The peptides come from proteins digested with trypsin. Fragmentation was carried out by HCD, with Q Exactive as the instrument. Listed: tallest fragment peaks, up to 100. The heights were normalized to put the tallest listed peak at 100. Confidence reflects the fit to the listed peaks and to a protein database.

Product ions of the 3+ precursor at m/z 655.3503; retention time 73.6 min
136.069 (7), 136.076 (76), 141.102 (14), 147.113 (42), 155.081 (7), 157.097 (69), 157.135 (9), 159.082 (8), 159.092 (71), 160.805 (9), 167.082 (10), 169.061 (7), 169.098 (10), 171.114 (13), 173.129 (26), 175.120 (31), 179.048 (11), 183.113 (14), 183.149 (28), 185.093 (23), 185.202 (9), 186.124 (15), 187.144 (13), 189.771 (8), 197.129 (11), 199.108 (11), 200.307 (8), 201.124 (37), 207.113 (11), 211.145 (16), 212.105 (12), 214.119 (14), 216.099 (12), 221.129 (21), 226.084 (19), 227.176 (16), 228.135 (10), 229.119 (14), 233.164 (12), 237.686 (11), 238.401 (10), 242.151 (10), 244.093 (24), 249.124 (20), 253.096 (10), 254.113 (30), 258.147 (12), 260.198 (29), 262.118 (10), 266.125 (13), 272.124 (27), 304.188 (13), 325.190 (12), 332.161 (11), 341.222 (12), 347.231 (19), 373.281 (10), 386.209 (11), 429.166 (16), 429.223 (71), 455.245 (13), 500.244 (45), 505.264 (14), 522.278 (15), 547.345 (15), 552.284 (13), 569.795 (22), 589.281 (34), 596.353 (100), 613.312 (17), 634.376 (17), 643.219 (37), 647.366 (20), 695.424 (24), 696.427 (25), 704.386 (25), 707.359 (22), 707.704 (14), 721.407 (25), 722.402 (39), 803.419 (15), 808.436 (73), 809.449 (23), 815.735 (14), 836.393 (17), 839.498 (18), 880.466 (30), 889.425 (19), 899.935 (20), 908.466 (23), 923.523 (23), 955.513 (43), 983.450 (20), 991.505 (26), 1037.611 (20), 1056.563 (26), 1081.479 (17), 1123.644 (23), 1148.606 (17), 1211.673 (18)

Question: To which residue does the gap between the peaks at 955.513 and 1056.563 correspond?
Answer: Gap of 101.050 observed, consistent with residue mass 101.048 for threonine (T).

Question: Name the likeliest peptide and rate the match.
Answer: RPPGNISWTFSSSSLSLK
Confidence: 0.99

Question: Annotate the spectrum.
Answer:
| m/z | ion |
|---|---|
| 147.113 | y1 |
| 159.092 | imm. W |
| 260.198 | y2 |
| 347.231 | y3 |
| 505.264 | b9++ |
| 522.278 | b5 |
| 547.345 | y5 |
| 569.795 | b10-H2O++ |
| 613.312 | b11-H2O++ |
| 634.376 | y6 |
| 704.386 | b7-H2O |
| 721.407 | y7 |
| 722.402 | b7 |
| 808.436 | y8 |
| 908.466 | b8 |
| 955.513 | y9 |
| 991.505 | b9-H2O |
| 1056.563 | y10 |

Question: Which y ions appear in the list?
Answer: y1, y2, y3, y5, y6, y7, y8, y9 and y10.

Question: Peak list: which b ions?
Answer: b5, b7, b8 and b9.

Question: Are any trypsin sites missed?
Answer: None were missed.